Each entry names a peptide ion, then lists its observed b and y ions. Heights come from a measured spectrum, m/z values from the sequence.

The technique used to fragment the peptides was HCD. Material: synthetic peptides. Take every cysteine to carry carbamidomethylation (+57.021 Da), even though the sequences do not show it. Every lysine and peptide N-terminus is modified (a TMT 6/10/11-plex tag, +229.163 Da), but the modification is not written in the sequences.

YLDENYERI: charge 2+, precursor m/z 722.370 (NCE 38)
132.1019;9% y1
288.2030;38% y2
393.2336;49% b1
417.2456;6% y3
506.3176;26% b2
580.3090;6% y4
621.3445;100% b3
656.8222;17% b8^2
694.3519;32% y5
750.3871;45% b4
823.3945;66% y6
864.4301;66% b5
938.4214;34% y7
1027.4934;17% b6
1051.5055;28% y8
1156.5360;25% b7

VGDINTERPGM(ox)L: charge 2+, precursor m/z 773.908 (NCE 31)
279.1373;4% y2
329.2386;38% b1
336.1588;2% y3
386.2601;7% b2
433.2115;24% y4
501.2870;100% b3
557.8063;53% b8^2
589.3126;9% y5
614.3711;8% b4
634.8434;3% b10^2
708.3611;12% b11^2
718.3552;2% y6
728.4140;9% b5
829.4617;4% b6
933.4459;4% y8
958.5043;9% b7
1046.5299;16% y9
1114.6053;2% b8
1161.5569;1% y10
1218.5784;8% y11

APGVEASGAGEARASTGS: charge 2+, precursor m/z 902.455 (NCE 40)
163.0713;1% y2
264.1190;1% y3
301.2073;100% b1
398.2601;3% b2
422.1881;1% y5
455.2816;11% b3
554.3500;11% b4
561.2627;4% y13^2
578.2892;3% y6
649.3264;33% y7
683.3926;13% b5
691.8649;4% b13^2
752.3553;3% y17^2
754.4297;6% b6
778.3690;2% y8
835.3904;6% y9
841.4617;4% b7
898.4832;4% b8
906.4276;3% y10
963.4490;8% y11
969.5203;4% b9
1026.5417;3% b10
1050.4811;11% y12
1121.5182;16% y13
1155.5844;3% b11
1226.6215;1% b12
1250.5608;8% y14
1349.6292;2% y15
1406.6506;4% y16
1503.7034;20% y17

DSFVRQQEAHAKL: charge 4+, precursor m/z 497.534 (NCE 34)
132.1019;2% y1
345.1971;8% b1
349.2315;18% y4^2
384.7501;11% y5^2
417.7372;4% b5^2
432.2292;5% b2
476.5792;23% b10^3
481.7665;4% b6^2
489.3598;40% y2
500.2582;9% b11^3
545.7958;16% b7^2
548.3124;5% y12^3
560.3969;54% y3
579.2976;10% b3
610.3171;79% b8^2
619.3442;2% b12^3
645.8356;100% b9^2
678.3660;3% b4
697.4558;5% y4
714.3651;6% b10^2
749.8837;1% b11^2